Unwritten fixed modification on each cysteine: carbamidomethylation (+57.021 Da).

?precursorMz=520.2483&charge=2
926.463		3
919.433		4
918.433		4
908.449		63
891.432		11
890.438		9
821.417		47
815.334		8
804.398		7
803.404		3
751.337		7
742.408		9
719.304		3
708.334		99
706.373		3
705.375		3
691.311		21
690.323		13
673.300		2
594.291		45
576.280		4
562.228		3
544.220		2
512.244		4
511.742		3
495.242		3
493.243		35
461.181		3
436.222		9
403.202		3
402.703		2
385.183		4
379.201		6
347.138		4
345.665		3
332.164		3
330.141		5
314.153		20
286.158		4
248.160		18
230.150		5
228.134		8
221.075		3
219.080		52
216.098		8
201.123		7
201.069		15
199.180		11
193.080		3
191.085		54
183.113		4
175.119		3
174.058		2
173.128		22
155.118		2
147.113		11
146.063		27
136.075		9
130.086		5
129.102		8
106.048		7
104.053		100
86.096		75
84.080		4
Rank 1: MSINTGGMTK, 0.99
Calculated monoisotopic mass: 1038.4838 Da | Residues whose order the peaks leave open: none
Labelled peaks:
926.463		3 "unknown"
919.433		4 "unknown"
918.433		4 "unknown"
908.449		63 "y9"
891.432		11 "unknown"
890.438		9 "y9-H2O"
821.417		47 "y8"
815.334		8 "unknown"
804.398		7 "y8-NH3"
803.404		3 "y8-H2O"
751.337		7 "unknown"
742.408		9 "unknown"
719.304		3 "unknown"
708.334		99 "y7"
706.373		3 "unknown"
705.375		3 "unknown"
691.311		21 "y7-NH3"
690.323		13 "y7-H2O"
673.300		2 "unknown"
594.291		45 "y6"
576.280		4 "y6-H2O"
562.228		3 "unknown"
544.220		2 "unknown"
512.244		4 "unknown"
511.742		3 "unknown"
495.242		3 "unknown"
493.243		35 "y5"
461.181		3 "unknown"
436.222		9 "y4"
403.202		3 "unknown"
402.703		2 "y8-NH3++"
385.183		4 "unknown"
379.201		6 "y3"
347.138		4 "int(TGGM)"
345.665		3 "y7-H2O++"
332.164		3 "b3"
330.141		5 "int(NTGG)"
314.153		20 "b3-H2O"
286.158		4 "unknown"
248.160		18 "y2"
230.150		5 "y2-H2O"
228.134		8 "int(IN)"
221.075		3 "unknown"
219.080		52 "b2"
216.098		8 "int(NT)"
201.123		7 "int(SI)"
201.069		15 "b2-H2O"
199.180		11 "unknown"
193.080		3 "unknown"
191.085		54 "a2"
183.113		4 "int(SI-H2O)"
175.119		3 "unknown"
174.058		2 "unknown"
173.128		22 "int(SI-CO)"
155.118		2 "unknown"
147.113		11 "y1"
146.063		27 "unknown"
136.075		9 "unknown"
130.086		5 "y1-NH3"
129.102		8 "y1-H2O"
106.048		7 "unknown"
104.053		100 "imm M"
86.096		75 "imm L/I"
84.080		4 "imm K-NH3"

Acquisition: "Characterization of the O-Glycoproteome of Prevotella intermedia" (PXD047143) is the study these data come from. The origin of the sample is Prevotella intermedia ATCC 25611 = DSM 20706. Proteolytic enzyme: trypsin. Instrument for these spectra: Orbitrap Fusion Lumos.